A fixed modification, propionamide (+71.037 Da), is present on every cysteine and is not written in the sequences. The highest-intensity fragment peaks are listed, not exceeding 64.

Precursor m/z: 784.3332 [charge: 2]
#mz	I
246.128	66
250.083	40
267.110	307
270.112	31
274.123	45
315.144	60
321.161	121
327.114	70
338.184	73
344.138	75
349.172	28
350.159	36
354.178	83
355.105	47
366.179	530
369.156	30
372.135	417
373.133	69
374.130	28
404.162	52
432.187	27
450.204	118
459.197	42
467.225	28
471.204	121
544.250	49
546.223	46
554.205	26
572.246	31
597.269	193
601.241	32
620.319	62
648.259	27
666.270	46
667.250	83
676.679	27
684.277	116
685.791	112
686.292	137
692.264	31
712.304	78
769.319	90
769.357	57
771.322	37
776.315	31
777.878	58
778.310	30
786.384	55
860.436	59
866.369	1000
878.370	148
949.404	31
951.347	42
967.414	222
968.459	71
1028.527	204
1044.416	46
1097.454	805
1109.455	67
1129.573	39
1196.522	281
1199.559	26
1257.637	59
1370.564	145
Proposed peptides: none found
Neutral mass: 1566.652 Da

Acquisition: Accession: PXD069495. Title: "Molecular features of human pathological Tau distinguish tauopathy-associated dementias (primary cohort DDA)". Sample origin: Homo sapiens. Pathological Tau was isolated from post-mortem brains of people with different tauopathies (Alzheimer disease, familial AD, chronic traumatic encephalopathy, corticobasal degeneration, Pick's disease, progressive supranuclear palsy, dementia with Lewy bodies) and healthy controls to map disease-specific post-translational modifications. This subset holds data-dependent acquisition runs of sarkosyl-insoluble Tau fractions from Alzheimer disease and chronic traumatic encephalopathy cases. Protease for the digest: trypsin. Run on timsTOF Pro.